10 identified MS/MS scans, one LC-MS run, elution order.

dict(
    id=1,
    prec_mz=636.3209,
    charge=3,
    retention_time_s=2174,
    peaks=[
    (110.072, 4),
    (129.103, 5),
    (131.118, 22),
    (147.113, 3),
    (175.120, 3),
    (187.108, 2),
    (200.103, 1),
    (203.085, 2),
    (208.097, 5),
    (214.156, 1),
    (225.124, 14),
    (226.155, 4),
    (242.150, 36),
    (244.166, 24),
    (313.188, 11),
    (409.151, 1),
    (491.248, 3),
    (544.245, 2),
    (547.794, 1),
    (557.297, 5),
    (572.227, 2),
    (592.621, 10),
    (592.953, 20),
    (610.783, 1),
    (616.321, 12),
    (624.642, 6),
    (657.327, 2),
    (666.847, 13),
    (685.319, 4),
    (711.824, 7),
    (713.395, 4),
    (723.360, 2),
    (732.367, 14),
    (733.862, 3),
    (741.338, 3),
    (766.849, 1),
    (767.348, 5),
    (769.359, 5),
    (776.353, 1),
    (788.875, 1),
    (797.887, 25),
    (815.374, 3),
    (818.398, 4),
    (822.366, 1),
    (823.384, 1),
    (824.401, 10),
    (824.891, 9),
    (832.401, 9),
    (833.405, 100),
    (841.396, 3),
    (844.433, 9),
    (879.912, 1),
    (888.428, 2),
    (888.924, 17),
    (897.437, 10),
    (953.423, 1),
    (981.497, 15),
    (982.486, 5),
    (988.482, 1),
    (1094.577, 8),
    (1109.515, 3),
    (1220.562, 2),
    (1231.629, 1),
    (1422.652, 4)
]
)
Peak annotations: y1 +K at 147.113; y2 +P at 244.166; y3(2+) +E at 187.108; y5 +PS at 557.297; y6 +R at 713.395; y7 +M at 844.433; y8 +H at 981.497; y8(2+) at 491.248; y9 +L at 1094.577; y9(2+) at 547.794; y10 +H at 1231.629; y10(2+) at 616.321; y11(2+) +T at 666.847; y12(2+) +M at 732.367; y13(2+) +M at 797.887; y14(2+) +A at 833.405; y15(2+) +Q at 897.437; b2 +LQ at 242.150; b3 +A at 313.188; b14(2+) at 832.401; y1-H2O at 129.103; y2-H2O at 226.155; y12-H2O(2+) at 723.360; y13-H2O(2+) at 788.875; y14-H2O(2+) at 824.401; y14-NH3(2+) at 824.891; y15-H2O(2+) at 888.428; y15-NH3(2+) at 888.924; b2-NH3 at 225.124; b14-H2O(2+) at 823.384; a2 at 214.156; internal QA at 200.103; internal AM at 203.085; immonium H at 110.072
Plausible peptides:
  LQAMMTHLHMRPSEPK (confidence 99%)
Calculated mass: 1905.9376 Da
Explained intensity: 74%

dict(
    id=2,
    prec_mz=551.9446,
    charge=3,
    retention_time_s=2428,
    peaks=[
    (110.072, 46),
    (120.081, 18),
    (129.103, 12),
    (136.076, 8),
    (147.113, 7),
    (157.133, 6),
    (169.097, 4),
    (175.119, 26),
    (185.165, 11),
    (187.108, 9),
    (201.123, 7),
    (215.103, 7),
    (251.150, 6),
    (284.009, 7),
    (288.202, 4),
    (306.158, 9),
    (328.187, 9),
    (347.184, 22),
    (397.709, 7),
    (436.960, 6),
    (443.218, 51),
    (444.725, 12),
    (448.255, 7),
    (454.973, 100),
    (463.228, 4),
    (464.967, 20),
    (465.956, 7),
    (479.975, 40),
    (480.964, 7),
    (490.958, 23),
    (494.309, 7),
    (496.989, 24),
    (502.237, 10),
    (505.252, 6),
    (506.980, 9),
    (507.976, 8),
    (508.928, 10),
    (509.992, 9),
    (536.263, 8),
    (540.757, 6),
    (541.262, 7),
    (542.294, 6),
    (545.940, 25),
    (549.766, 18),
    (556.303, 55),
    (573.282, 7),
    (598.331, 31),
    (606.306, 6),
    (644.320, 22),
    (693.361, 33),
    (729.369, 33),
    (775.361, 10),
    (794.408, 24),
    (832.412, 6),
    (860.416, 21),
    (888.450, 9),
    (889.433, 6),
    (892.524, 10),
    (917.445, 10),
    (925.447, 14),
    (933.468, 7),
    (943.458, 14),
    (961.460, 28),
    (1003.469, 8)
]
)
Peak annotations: y1 +R at 175.119; y2 +M at 306.158; y3 +H at 443.218; y4 +L at 556.303; y5 +H at 693.361; y5(2+) at 347.184; y6 +T at 794.408; y6(2+) at 397.709; y7 +M at 925.447; y7(2+) at 463.228; y12(3+) at 508.928; b5 at 598.331; b6 +M at 729.369; b7 +M at 860.416; b8 +T at 961.460; b9(2+) +H at 549.766; b10(2+) +L at 606.306; b9-H2O(2+) at 540.757; a7 at 832.412; a8 at 933.468; precursor-H2O(3+) at 545.940; internal HL at 251.150; immonium H at 110.072; b9-H2O(2+) iso1 at 541.262
Plausible peptides:
  ERLQAMMTHLHMR (confidence 99%)
Calculated mass: 1652.8062 Da
Explained intensity: 49%

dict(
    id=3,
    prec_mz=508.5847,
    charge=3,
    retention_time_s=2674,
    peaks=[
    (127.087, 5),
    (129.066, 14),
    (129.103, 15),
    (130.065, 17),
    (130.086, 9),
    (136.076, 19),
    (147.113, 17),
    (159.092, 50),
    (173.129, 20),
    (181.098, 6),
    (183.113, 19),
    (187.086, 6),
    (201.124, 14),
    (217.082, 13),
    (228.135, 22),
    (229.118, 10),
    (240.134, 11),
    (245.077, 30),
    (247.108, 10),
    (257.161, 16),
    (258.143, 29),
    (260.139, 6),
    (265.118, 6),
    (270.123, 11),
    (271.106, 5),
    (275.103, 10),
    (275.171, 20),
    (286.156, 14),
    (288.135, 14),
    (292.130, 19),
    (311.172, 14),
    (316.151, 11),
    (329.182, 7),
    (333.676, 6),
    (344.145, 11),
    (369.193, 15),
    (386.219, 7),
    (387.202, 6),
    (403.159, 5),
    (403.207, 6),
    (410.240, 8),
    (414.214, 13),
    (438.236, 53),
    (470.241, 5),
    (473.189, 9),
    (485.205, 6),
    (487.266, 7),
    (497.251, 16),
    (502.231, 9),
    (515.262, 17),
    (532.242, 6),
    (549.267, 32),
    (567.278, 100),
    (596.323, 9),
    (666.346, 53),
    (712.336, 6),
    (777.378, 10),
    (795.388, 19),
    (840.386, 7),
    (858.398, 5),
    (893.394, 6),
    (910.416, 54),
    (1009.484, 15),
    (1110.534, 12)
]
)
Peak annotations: y1 +K at 147.113; y2 +Q at 275.171; y3 +Y at 438.236; y4 +E at 567.278; y5 +V at 666.346; y5(2+) at 333.676; y6 +E at 795.388; y7 +D at 910.416; y8 +V at 1009.484; y9 +T at 1110.534; b2 +GA at 129.066; b3 +V at 228.135; b4 +W at 414.214; b5 +T at 515.262; b8 +VDE at 858.398; y1-H2O at 129.103; y1-NH3 at 130.086; y2-H2O at 257.161; y2-NH3 at 258.143; y4-H2O at 549.267; y6-H2O at 777.378; y7-NH3 at 893.394; b5-H2O at 497.251; b6-H2O at 596.323; b8-H2O at 840.386; a4 at 386.219; a5 at 487.266; internal TV-CO at 173.129; internal TV-H2O at 183.113; internal TV at 201.124; internal DE-CO at 217.082; internal EV at 229.118; internal DE at 245.077; internal WT-CO at 260.139; internal WT-H2O at 270.123; internal VW at 286.156; internal WT at 288.135; internal YQ at 292.130; internal TVD at 316.151; internal VDE at 344.145; internal VWT-H2O at 369.193; internal VWT at 387.202; internal DEVE at 473.189; internal WTVD at 502.231; immonium Y at 136.076; immonium W at 159.092
Plausible peptides:
  GAVWTVDEVEYQK (confidence 99%)
Calculated mass: 1522.7304 Da
Explained intensity: 86%

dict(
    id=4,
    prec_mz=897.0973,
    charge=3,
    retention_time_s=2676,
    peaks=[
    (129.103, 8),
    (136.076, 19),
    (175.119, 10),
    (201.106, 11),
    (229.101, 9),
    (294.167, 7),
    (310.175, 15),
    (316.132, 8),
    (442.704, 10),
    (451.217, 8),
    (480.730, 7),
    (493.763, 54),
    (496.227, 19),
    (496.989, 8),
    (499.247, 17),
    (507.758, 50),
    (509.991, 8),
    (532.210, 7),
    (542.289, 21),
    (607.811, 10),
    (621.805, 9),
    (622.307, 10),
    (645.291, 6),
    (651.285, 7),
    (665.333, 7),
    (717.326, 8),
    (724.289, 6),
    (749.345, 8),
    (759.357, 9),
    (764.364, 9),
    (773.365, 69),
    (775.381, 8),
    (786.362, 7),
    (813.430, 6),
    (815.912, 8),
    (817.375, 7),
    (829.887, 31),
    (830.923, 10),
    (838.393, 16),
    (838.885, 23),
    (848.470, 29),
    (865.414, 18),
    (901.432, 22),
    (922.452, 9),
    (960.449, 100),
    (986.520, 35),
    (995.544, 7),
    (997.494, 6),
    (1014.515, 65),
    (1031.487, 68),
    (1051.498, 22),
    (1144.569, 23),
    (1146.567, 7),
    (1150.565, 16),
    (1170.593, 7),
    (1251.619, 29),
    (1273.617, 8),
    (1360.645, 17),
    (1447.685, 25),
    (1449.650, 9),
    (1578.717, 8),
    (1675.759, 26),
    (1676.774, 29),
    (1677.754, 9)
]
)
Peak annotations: y2 +YK at 310.175; y5 +YEF at 749.345; y7 +PN at 960.449; y7(2+) at 480.730; y8 +A at 1031.487; y9 +I at 1144.569; y10 +E at 1273.617; y11 +S at 1360.645; y12 +S at 1447.685; y13 +M at 1578.717; y14 +P at 1675.759; y14(2+) at 838.393; b2 +RH at 294.167; b4 +SD at 496.227; b7 +KYN at 901.432; b7(2+) at 451.217; b8 +I at 1014.515; b8(2+) at 507.758; b10(2+) +PM at 621.805; b11(2+) +S at 665.333; b13(2+) +SE at 773.365; b14(2+) +I at 829.887; b15(2+) +A at 865.414; y1-H2O at 129.103; b7-NH3(2+) at 442.704; b8-NH3 at 997.494; b8-NH3(2+) at 499.247; b13-H2O(2+) at 764.364; a8 at 986.520; internal PM-CO at 201.106; internal PM at 229.101; internal PMS at 316.132; internal PMSSE at 532.210; internal PMSSEI at 645.291; immonium Y at 136.076; b10(2+) iso1 at 622.307; y14 iso1 at 1676.774
Plausible peptides:
  RHSDKYNIPMSSEIAPNYEFYK (confidence 99%)
Calculated mass: 2688.2642 Da
Explained intensity: 70%

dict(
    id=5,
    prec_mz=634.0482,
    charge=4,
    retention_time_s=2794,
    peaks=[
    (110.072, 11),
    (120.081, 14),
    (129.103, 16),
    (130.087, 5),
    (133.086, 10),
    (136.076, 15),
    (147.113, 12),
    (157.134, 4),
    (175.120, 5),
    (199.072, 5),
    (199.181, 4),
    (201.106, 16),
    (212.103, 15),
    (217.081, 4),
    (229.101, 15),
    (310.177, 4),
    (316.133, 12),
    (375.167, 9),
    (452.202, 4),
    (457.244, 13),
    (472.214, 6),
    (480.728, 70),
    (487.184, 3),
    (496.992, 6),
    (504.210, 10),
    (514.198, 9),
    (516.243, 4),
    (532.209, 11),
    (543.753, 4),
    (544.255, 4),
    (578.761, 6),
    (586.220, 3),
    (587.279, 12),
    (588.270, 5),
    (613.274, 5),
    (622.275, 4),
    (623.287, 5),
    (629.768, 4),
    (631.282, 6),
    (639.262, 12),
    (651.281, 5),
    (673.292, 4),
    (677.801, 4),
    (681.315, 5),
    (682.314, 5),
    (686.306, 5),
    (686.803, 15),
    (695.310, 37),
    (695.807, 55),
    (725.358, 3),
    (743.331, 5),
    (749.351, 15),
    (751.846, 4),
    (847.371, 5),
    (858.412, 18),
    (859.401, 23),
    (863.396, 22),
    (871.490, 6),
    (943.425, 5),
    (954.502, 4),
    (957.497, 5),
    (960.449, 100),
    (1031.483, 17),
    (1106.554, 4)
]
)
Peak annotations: y1 +K at 147.113; y2 +Y at 310.177; y3 +F at 457.244; y5 +YE at 749.351; y6 +N at 863.396; y7 +P at 960.449; y7(2+) at 480.728; y8 +A at 1031.483; y8(2+) at 516.243; b5 at 631.282; b7 +NI at 858.412; b9(2+) +PM at 543.753; b10(2+) +S at 587.279; b12(2+) +SE at 695.310; b13(2+) +I at 751.846; y1-H2O at 129.103; y1-NH3 at 130.087; y7-NH3 at 943.425; y7-NH3(2+) at 472.214; b5-H2O at 613.274; b10-NH3(2+) at 578.761; b11-NH3(2+) at 622.275; b12-H2O(2+) at 686.306; b12-NH3(2+) at 686.803; b13-NH3(2+) at 743.331; internal SE-H2O at 199.072; internal PM-CO at 201.106; internal PN at 212.103; internal SE at 217.081; internal PM at 229.101; internal PMS at 316.133; internal PNY at 375.167; internal PNYE at 504.210; internal PMSSE at 532.209; internal PNYEF at 651.281; immonium H at 110.072; immonium F at 120.081; immonium Y at 136.076; b9(2+) iso1 at 544.255; b12(2+) iso1 at 695.807
Plausible peptides:
  HSDKYNIPMSSEIAPNYEFYK (confidence 99%)
Calculated mass: 2532.1631 Da
Explained intensity: 81%

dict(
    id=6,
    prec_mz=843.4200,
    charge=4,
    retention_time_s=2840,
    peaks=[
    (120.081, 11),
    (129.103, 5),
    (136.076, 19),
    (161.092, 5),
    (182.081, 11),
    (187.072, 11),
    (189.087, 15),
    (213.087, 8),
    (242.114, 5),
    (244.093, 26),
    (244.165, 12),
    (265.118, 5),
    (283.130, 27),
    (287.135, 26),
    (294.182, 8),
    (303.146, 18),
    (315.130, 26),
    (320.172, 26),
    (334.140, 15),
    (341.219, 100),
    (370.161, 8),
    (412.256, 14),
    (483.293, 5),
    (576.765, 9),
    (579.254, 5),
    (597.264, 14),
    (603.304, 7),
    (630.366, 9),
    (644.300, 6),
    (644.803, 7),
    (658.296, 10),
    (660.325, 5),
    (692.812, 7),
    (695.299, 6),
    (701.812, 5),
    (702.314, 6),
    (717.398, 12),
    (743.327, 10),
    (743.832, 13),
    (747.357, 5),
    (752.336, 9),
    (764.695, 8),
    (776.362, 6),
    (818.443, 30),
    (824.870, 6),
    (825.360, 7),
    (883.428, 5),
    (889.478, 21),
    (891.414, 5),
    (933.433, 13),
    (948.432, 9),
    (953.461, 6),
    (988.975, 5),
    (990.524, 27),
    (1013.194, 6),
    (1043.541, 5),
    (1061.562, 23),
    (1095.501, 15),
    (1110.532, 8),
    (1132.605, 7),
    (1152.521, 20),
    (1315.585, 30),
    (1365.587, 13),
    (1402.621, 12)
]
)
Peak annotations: y2 +PK at 244.165; y3 +P at 341.219; y4 +A at 412.256; y5 +A at 483.293; y6 +F at 630.366; y7 +S at 717.398; y8 +T at 818.443; y9 +A at 889.478; y10 +T at 990.524; y11 +A at 1061.562; y12 +A at 1132.605; b2 +GE at 187.072; b3 +G at 244.093; b4 +A at 315.130; b7 +PGQ at 597.264; b19(2+) at 933.433; y1-H2O at 129.103; b7-H2O at 579.254; b23-H2O(2+) at 1110.532; a4 at 287.135; internal TS-CO at 161.092; internal TS at 189.087; immonium F at 120.081
Plausible peptides:
  GEGAPGQPAEDSVKQEGLDLTGTAATATSFAAPPK with an M+1 precursor (confidence 90%)
Calculated mass: 3368.6372 Da
Explained intensity: 51%

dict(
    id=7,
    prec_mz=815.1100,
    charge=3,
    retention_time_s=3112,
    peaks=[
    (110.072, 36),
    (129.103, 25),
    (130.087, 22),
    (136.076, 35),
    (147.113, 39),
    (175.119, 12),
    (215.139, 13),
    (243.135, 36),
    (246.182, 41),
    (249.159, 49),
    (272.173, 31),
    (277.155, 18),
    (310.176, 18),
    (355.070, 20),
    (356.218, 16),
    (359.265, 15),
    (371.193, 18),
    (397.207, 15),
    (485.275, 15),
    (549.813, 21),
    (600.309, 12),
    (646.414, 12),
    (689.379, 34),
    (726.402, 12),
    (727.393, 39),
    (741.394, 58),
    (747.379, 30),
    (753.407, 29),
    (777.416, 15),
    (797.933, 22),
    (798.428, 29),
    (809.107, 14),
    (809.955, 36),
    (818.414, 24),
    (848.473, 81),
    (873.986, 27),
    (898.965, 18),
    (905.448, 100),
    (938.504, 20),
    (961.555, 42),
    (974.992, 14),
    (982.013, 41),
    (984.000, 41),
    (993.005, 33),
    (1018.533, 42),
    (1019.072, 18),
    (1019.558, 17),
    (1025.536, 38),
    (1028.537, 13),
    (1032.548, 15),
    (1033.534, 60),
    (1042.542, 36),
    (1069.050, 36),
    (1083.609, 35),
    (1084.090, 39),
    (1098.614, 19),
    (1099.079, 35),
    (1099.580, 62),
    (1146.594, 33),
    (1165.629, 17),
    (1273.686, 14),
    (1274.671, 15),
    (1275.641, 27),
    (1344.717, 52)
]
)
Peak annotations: y1 +K at 147.113; y2 +V at 246.182; y3 +I at 359.265; y6 +TSV at 646.414; y8 +SD at 848.473; y9 +I at 961.555; y10 +H at 1098.614; y10(2+) at 549.813; y18(2+) at 1019.072; b2 +LY at 277.155; b8 at 1032.548; b10 +LQ at 1273.686; b11 +A at 1344.717; b12(2+) +H at 741.394; b13(2+) +I at 797.933; b15(2+) +SD at 898.965; b17(2+) +TS at 993.005; b18(2+) +V at 1042.542; b19(2+) +I at 1099.079; y1-H2O at 129.103; y1-NH3 at 130.087; b17-H2O(2+) at 984.000; b18-H2O(2+) at 1033.534; a2 at 249.159; precursor-NH3(3+) at 809.107; internal EI-CO at 215.139; internal EI at 243.135; immonium H at 110.072; immonium Y at 136.076; b13(2+) iso1 at 798.428; b19(2+) iso1 at 1099.580
Plausible peptides:
  LYEEEIRVLQAHISDTSVIVK with an M+1 precursor (confidence 90%)
Calculated mass: 2441.3166 Da
Explained intensity: 53%

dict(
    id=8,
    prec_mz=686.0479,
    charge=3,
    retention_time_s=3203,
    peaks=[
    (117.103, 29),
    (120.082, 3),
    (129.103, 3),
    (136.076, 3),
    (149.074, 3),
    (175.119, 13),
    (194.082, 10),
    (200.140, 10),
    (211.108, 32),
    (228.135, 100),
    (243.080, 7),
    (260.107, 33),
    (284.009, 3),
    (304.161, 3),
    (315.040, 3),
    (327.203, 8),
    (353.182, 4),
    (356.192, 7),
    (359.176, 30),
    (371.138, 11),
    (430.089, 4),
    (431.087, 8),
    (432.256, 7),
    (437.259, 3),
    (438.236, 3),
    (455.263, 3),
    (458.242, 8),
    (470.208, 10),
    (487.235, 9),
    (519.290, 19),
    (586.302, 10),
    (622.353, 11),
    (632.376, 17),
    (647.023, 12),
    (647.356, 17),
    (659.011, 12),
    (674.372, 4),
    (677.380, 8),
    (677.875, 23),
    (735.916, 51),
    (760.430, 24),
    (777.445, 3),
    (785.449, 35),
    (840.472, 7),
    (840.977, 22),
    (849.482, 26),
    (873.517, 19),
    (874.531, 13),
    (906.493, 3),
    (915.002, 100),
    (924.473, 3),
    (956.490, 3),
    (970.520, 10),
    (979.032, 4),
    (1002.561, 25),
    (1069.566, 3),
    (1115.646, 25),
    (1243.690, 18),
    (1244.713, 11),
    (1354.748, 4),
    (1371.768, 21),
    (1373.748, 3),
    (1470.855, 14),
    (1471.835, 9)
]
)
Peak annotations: y1 +R at 175.119; y2 +E at 304.161; y3 +K at 432.256; y4 +S at 519.290; y5 +L at 632.376; y6 +Q at 760.430; y7 +I at 873.517; y7(2+) at 437.259; y8 +E at 1002.561; y9 +L at 1115.646; y10 +Q at 1243.690; y10(2+) at 622.353; y11 +Q at 1371.768; y12(2+) +V at 735.916; y13(2+) +V at 785.449; y14(2+) +Q at 849.482; y15(2+) +M at 915.002; y16(2+) +Q at 979.032; b2 +VQ at 228.135; b3 +M at 359.176; b4 +Q at 487.235; b5 +V at 586.302; y11-NH3 at 1354.748; y11-H2O(2+) at 677.380; y11-NH3(2+) at 677.875; y14-H2O(2+) at 840.472; y14-NH3(2+) at 840.977; y15-NH3(2+) at 906.493; y16-NH3(2+) at 970.520; b2-NH3 at 211.108; b4-NH3 at 470.208; b8-NH3 at 924.473; a2 at 200.140; internal QM at 260.107; internal QVV at 327.203; internal VQQ at 356.192; internal QVVQ at 455.263; internal MQVV at 458.242
Plausible peptides:
  VQMQVVQQLEIQLSKER (confidence 99%)
Calculated mass: 2055.1147 Da
Explained intensity: 79%

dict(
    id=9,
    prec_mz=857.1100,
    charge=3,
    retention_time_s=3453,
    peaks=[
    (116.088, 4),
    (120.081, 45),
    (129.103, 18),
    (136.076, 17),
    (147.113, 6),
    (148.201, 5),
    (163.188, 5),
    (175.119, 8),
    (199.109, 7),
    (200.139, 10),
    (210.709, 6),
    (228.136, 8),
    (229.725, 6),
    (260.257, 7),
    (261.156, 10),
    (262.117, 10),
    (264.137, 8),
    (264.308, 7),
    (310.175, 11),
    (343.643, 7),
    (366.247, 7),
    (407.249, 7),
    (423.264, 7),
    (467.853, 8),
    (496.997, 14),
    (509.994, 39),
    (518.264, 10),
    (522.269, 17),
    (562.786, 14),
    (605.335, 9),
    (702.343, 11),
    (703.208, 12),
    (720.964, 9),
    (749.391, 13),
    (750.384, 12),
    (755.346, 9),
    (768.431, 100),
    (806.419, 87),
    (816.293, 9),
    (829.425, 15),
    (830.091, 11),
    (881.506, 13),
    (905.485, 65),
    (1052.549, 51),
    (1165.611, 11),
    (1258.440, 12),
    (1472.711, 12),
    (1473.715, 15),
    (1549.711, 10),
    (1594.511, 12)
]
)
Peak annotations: y1 +K at 147.113; y2 +N at 261.156; y4 +NF at 522.269; y6 +NL at 749.391; y7 +G at 806.419; y8 +V at 905.485; y9 +F at 1052.549; b13(2+) at 702.343; y1-H2O at 129.103; y9-NH3(2+) at 518.264; b7-NH3 at 755.346; b11-H2O(2+) at 562.786; b14-NH3(2+) at 750.384; internal PT at 199.109; internal NL-CO at 200.139; internal NL at 228.136; internal FN at 262.117; immonium F at 120.081
Plausible peptides:
  QKVEGTEPTTAFNLFVGNLNFNK with an M+1 precursor (confidence 90%)
Calculated mass: 2567.3020 Da
Explained intensity: 49%

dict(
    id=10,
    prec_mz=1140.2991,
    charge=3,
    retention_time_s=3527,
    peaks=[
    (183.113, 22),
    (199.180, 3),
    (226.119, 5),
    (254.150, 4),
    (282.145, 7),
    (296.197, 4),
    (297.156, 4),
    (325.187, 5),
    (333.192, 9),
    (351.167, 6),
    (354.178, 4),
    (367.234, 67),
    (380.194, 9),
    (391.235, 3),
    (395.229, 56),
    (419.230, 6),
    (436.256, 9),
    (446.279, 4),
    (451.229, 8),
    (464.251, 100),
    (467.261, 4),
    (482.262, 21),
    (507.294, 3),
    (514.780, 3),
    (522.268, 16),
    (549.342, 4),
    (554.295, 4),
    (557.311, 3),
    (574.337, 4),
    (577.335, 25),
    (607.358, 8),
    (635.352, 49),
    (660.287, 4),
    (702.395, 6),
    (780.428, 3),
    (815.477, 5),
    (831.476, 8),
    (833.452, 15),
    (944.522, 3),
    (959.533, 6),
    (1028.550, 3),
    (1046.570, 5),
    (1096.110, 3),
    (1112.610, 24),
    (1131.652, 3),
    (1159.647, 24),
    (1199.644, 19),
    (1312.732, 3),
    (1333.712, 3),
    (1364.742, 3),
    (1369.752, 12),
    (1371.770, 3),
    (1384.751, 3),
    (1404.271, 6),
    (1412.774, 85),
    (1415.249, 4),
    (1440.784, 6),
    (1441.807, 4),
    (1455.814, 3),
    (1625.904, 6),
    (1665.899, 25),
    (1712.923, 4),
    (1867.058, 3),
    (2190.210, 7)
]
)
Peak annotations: y2 +WK at 333.192; y3 +L at 446.279; y4 +Q at 574.337; y5 +Q at 702.395; y6 +I at 815.477; y7 +E at 944.522; y9 +PA at 1112.610; y10 +S at 1199.644; y11 +L at 1312.732; y12 +G at 1369.752; y13 +A at 1440.784; y15 +PQ at 1665.899; y15(2+) at 833.452; y20 at 2190.210; y27(2+) at 1412.774; y31(2+) at 1625.904; b3 +(pyro)-QGL at 282.145; b4 +I at 395.229; b5 +S at 482.262; y4-NH3 at 557.311; y27-NH3(2+) at 1404.271; b5-H2O at 464.251; b6-H2O at 577.335; b11-NH3 at 1028.550; a3 at 254.150; a4 at 367.234; internal PQ at 226.119; internal PQA at 297.156; internal PVQ at 325.187; internal PGQA at 354.178; internal PPGQ at 380.194; internal PPGQA at 451.229; internal PQAGL at 467.261; internal PPGQAA at 522.268; internal PQAGLS at 554.295
Plausible peptides:
  (pyro)-QGLISIPPGQAALPVQSLPQAGLSPAEIQQLWK (confidence 99%)
Calculated mass: 3417.8660 Da
Explained intensity: 74%

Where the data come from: Taxonomy: Homo sapiens. The digesting enzyme was trypsin. Fragmentation: HCD.